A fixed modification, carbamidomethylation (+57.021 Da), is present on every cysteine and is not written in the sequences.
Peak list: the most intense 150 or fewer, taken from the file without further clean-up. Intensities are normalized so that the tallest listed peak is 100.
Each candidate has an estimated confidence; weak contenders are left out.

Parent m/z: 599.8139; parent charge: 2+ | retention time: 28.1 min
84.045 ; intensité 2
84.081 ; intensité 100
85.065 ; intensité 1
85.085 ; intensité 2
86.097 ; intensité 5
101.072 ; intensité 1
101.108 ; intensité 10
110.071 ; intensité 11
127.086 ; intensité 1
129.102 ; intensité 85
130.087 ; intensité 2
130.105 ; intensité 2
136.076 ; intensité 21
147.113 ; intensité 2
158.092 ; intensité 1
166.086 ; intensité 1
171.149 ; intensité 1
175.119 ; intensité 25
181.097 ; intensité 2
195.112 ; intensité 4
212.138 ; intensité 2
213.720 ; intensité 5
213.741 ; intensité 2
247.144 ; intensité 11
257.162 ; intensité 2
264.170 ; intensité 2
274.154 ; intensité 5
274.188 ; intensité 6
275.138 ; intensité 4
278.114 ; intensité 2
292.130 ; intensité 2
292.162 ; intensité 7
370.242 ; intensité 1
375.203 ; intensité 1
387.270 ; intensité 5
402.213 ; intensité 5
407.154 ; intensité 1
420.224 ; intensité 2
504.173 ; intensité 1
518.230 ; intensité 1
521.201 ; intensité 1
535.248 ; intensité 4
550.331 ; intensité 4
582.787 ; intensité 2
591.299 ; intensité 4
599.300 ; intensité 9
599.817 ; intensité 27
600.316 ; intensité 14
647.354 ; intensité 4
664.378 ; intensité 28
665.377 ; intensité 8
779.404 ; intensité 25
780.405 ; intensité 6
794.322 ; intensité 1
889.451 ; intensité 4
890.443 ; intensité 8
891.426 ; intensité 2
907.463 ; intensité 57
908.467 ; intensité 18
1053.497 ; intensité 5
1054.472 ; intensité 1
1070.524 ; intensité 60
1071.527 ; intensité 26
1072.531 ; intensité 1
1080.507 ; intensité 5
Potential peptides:
1) KYQDNYIVR | high
Molecular formula: C54H83N15O16; Theoretical neutral mass: 1197.6142 Da; Explained intensity: 77%; Bond coverage: 8 of 8; Protein's organism: Dreissena polymorpha; Measured neutral mass: 1197.613 Da
Annotated peaks:
m/z 175.12: y1
m/z 274.19: y2
m/z 387.27: y3
m/z 550.33: y4
m/z 664.38: y5
m/z 779.40: y6
m/z 907.46: y7
m/z 1070.52: y8
m/z 292.16: b2
m/z 420.22: b3
m/z 535.25: b4
m/z 158.09: y1-17
m/z 257.16: y2-17
m/z 370.24: y3-17
m/z 647.35: y5-17
m/z 889.45: y7-18
m/z 890.44: y7-17
m/z 1053.50: y8-17
m/z 274.15: b2-18
m/z 275.14: b2-17
m/z 402.21: b3-18
m/z 101.11: a1
m/z 264.17: a2
m/z 591.30: precursor-17^2
m/z 599.82: precursor^2
m/z 278.11: internal NY
m/z 292.13: internal YQ
m/z 407.15: internal YQD
m/z 521.20: internal YQDN
m/z 84.05: immonium Q-17
m/z 84.08: immonium K-17
m/z 86.10: immonium L/I
m/z 101.07: immonium Q
m/z 136.08: immonium Y
m/z 85.09: immonium K-17 isotope
m/z 600.32: precursor^2 isotope
m/z 665.38: y5 isotope
m/z 780.41: y6 isotope
m/z 908.47: y7 isotope
m/z 1071.53: y8 isotope
m/z 1072.53: y8 2nd isotope

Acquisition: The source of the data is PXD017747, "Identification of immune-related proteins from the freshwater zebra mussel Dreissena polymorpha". The sample comes from Dreissena polymorpha. Enzyme used for proteolysis: trypsin. The mass spectrometer was Q Exactive HF.